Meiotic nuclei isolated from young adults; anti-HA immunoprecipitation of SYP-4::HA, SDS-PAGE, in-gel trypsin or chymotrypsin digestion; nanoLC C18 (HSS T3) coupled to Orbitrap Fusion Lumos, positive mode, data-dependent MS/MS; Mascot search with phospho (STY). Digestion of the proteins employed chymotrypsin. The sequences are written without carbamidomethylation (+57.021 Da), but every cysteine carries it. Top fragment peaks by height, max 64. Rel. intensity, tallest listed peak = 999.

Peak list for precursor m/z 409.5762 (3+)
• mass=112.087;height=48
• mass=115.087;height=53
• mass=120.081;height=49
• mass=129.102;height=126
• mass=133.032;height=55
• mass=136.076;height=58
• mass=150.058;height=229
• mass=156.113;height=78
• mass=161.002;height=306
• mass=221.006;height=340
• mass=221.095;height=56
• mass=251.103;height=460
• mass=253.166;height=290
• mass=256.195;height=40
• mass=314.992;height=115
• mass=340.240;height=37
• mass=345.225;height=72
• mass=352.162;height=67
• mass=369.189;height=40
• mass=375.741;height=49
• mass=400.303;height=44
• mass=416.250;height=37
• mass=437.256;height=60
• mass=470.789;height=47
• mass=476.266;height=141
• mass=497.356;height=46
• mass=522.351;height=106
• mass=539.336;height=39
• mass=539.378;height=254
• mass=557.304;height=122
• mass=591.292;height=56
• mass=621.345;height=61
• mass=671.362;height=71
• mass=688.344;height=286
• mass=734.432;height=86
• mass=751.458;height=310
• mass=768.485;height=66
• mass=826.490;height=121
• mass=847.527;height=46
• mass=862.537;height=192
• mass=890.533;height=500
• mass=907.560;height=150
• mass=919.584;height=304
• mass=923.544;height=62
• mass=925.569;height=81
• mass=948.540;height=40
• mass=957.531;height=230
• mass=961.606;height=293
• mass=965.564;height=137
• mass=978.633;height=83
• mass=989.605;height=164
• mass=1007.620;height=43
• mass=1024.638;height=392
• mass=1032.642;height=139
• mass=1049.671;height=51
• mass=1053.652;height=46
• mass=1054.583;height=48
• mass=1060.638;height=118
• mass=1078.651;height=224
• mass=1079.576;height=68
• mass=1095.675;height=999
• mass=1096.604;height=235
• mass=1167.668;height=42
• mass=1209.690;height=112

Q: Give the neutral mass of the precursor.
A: Using (m/z − 1.00728) × 3, the mass is 1225.707 Da.

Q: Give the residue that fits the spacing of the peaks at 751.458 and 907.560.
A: A difference of 156.102 is observed; it matches arginine (R), residue mass 156.101.

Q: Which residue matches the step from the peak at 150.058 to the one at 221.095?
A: The two peaks differ by 71.037; this matches alanine (A), residue mass 71.037.

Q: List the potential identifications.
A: LRLRPDRVAM
Posterior probability: 0.99
Alternative assignments: none in contention

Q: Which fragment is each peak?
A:
y(1) 150.06
y(2) 221.10
y(4) 476.27
y(5) 591.29
y(6) 688.34
y(8) 957.53
b(4) 539.38
b(6) 751.46
b(7) 907.56
b(9)^2+ 539.34
y(9)-NH3 1096.60
b(2)-NH3 253.17
b(4)-NH3 522.35
b(6)-NH3 734.43
b(7)-NH3 890.53
b(8)-NH3 989.61
b(9)-NH3 1060.64
RPD internal 369.19
immonium R-NH3 112.09

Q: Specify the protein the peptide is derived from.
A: Probable aconitate hydratase, mitochondrial (aco-2, P34455), residues 86 to 95.